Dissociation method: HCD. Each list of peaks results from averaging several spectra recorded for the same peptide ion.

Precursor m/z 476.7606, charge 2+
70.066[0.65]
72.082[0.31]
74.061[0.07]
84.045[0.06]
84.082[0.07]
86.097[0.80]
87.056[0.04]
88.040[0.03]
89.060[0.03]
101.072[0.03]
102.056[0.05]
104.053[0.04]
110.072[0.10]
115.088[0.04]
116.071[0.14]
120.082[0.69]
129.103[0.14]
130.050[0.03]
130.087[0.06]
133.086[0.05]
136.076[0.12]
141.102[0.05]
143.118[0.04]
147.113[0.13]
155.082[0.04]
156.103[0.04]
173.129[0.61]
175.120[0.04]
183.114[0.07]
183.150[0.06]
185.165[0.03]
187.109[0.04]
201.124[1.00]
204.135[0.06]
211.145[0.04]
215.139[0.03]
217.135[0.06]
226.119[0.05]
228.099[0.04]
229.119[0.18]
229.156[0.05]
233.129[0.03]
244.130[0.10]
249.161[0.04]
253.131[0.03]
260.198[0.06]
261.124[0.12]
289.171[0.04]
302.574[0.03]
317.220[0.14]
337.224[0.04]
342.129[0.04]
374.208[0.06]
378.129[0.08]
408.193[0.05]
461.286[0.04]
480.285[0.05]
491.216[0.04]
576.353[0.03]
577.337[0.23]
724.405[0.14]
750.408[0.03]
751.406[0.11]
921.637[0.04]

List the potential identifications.
- DIFPYIGK [firm]

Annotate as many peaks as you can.
70.066: immonium P | 84.082: immonium K-NH3 | 86.097: immonium L/I | 88.040: a1 | 120.082: immonium F | 129.103: y1-H2O | 130.087: y1-NH3 | 136.076: immonium Y | 147.113: y1 | 187.109: y2-NH3 | 201.124: a2 | 204.135: y2 | 229.119: b2 | 233.129: int PY-CO | 261.124: int PY | 289.171: y5(2+) | 317.220: y3 | 374.208: int PYI | 408.193: int FPY | 480.285: y4 | 577.337: y5 | 724.405: y6

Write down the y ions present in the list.
y1, y2, y3, y4, y5 and y6.

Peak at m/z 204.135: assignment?
Identity of m/z 204.135: y2 - the last 2 residues (GK), charge 1+.